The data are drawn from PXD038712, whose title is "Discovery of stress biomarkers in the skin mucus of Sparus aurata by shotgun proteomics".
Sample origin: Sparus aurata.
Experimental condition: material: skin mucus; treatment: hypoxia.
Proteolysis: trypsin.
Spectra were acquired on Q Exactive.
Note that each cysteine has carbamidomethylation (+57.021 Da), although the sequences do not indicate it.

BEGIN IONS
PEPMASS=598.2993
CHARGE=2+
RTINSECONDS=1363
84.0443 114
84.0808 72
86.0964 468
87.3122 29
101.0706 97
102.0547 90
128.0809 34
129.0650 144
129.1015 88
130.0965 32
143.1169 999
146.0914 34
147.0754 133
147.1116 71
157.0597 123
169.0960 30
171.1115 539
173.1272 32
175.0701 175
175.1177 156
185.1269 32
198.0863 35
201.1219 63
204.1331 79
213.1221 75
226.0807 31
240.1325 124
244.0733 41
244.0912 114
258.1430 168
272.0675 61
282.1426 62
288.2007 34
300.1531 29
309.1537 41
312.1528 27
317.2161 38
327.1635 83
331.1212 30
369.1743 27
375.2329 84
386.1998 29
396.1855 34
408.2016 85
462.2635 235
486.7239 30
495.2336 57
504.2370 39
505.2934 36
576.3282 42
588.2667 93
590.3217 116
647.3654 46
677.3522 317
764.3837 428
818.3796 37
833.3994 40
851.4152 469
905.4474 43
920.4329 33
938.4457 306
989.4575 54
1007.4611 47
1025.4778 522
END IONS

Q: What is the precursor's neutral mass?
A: Result 1194.584 Da; calc: (m/z − 1.00728) × 2.

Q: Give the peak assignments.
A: 175.1177 -> y1 +R, 288.2007 -> y2 +L, 375.2329 -> y3 +S, 462.2635 -> y4 +S, 590.3217 -> y5 +Q, 677.3522 -> y6 +S, 764.3837 -> y7 +S, 851.4152 -> y8 +S, 938.4457 -> y9 +S, 1025.4778 -> y10 +S, 171.1115 -> b2 +GL, 258.1430 -> b3 +S, 833.3994 -> y8-18, 920.4329 -> y9-18, 1007.4611 -> y10-18, 504.2370 -> y10-18^2, 240.1325 -> b3-18, 327.1635 -> b4-18, 143.1169 -> a2, 147.0754 -> int. SS-28, 157.0597 -> int. SS-18, 173.1272 -> int. LS-28, 175.0701 -> int. SS, 201.1219 -> int. LS, 84.0443 -> Imm-Q-17, 86.0964 -> Imm-L/I, 101.0706 -> Imm-Q

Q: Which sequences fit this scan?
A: GLSSSSSQSSLR, 0.99

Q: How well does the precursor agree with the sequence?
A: 0.0 ppm, based on a calculated m/z of 598.2993.

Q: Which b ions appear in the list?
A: b2 and b3.

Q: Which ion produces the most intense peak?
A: At m/z 143.1169: a2, corresponding to the first 2 residues (GL), charge 1+, minus CO.

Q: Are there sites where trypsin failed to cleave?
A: No, none.